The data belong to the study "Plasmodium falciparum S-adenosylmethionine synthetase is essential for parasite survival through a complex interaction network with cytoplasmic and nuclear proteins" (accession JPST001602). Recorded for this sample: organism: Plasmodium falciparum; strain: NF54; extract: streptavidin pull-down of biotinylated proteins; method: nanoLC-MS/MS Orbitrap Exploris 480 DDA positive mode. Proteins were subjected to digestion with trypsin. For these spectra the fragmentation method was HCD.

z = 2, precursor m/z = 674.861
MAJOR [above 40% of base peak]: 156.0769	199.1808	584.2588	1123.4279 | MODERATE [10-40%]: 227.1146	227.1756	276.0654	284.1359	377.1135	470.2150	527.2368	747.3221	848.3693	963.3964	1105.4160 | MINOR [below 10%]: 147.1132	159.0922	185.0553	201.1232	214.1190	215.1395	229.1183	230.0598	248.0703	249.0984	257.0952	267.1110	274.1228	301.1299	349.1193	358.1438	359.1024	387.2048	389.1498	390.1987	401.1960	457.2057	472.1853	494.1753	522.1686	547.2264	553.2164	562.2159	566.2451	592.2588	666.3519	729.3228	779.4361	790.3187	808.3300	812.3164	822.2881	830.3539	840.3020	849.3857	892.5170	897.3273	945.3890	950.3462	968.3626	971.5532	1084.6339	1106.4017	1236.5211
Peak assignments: y1 147.1132; y3 390.1987; y5 666.3519; y6 779.4361; y7 892.5170; b2 214.1190; b4 457.2057
Best candidate: VNNEIILYNEK, 90%
Mods: none | Calculated monoisotopic mass: 1347.7034 Da | Matched intensity: 4% | Backbone bonds with an ion: 6 of 10 | Precursor neutral mass: 1347.707 Da | Order not shown by the fragments: V1-N2, N3-E4, L7-Y8, N9-E10